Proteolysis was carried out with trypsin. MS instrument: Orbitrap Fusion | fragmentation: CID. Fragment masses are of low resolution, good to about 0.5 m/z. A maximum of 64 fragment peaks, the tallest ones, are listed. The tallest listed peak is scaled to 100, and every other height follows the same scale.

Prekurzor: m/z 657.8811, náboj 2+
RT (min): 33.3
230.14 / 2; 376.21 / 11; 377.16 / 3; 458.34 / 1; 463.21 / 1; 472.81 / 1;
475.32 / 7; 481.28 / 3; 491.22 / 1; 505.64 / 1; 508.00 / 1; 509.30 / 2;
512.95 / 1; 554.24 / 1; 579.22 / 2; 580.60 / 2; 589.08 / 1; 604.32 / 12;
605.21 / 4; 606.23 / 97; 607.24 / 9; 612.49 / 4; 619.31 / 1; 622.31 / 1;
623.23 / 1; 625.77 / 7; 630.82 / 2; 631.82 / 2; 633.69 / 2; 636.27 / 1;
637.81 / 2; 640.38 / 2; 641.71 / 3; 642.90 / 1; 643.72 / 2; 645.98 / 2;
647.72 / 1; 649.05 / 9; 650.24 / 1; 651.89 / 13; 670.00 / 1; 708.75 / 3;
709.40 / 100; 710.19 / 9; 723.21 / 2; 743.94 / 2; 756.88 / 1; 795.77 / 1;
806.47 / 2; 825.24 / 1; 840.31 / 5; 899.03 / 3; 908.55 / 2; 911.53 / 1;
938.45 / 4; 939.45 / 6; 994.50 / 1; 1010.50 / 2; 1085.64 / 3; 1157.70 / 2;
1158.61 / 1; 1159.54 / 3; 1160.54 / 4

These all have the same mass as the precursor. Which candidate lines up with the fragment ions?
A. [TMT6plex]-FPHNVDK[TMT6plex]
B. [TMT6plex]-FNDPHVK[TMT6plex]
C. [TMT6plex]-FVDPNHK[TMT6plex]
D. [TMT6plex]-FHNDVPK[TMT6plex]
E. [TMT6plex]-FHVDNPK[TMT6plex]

The answer is B, [TMT6plex]-FNDPHVK[TMT6plex].

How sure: firm, 99%
Fragment matches: 376.21 (y1); 475.32 (y2); 612.49 (y3); 709.40 (y4); 938.45 (y6); 377.16 (b1); 606.23 (b3); 840.31 (b5); 939.45 (b6); 649.05 (parent-18^2); 607.24 (b3+i)